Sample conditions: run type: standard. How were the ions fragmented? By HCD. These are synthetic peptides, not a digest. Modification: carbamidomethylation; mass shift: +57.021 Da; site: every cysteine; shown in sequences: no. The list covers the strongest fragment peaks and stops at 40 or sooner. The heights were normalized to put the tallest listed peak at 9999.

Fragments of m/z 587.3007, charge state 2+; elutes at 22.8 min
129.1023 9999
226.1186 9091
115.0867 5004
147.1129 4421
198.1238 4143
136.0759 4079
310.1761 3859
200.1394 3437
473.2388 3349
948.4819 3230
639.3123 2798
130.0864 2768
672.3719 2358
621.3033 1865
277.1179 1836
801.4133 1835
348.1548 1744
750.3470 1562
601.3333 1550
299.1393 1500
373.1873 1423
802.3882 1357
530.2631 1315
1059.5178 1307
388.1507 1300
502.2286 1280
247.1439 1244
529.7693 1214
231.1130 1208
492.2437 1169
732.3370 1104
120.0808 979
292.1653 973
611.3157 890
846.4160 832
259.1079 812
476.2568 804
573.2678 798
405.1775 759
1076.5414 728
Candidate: PQFEAKYYK (confidence 0.99)
Modifications: none
Error: +0.2 ppm
Intensity explained: 78%
Fragment annotation: y1 +K (147.1129); y2 +Y (310.1761); y3 +Y (473.2388); y4 +K (601.3333); y5 +A (672.3719); y6 +E (801.4133); y7 +F (948.4819); y8 +Q (1076.5414); b2 +PQ (226.1186); b3 +F (373.1873); b4 +E (502.2286); b5 +A (573.2678); y1-H2O (129.1023); y1-NH3 (130.0864); y2-H2O (292.1653); y8-NH3 (1059.5178); y8-H2O++ (529.7693); y8-NH3++ (530.2631); b7-H2O (846.4160); a2 (198.1238); int(AK) (200.1394); int(FE-H2O) (259.1079); int(FE) (277.1179); int(FEA) (348.1548); int(QFE) (405.1775); int(EAKY) (492.2437); imm. F (120.0808); imm. Y (136.0759)